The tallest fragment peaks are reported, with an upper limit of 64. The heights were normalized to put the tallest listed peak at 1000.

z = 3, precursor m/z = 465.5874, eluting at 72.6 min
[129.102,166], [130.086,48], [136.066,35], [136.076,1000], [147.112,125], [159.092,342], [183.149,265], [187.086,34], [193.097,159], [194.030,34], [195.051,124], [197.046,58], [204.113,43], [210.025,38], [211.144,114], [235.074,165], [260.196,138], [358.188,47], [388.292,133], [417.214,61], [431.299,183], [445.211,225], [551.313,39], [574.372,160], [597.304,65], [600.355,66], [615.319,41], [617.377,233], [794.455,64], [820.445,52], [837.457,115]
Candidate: M(+15.99)SPILGYWK(+43.01)IK
Posterior probability: 90%
PTMs: oxidation on M1 and carbamylation on K9
Theoretical neutral mass: 1393.7428 Da
Backbone bonds with an ion: 8 of 10
Source protein: Glutathione S-transferase class-mu 26 kDa isozyme (P08515)
Protein positions: 1-11
Taxon: Schistosoma japonicum
Neutral mass: 1393.740 Da
Peaks accounted for: 147.112 (y1) | 260.196 (y2) | 431.299 (y3) | 617.377 (y4) | 837.457 (y6) | 235.074 (b2) | 445.211 (b4) | 615.319 (b6) | 129.102 (y1-18) | 130.086 (y1-17) | 600.355 (y4-17) | 820.445 (y6-17) | 597.304 (b6-18) | 417.214 (a4) | 183.149 (int. PI-28) | 211.144 (int. PI) | 358.188 (int. WK(+43.01)) | 136.076 (immonium Y) | 159.092 (immonium W)

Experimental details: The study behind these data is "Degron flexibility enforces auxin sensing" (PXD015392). Species sampled: Arabidopsis thaliana. Protease: trypsin. What were the spectra measured on? Q Exactive Plus.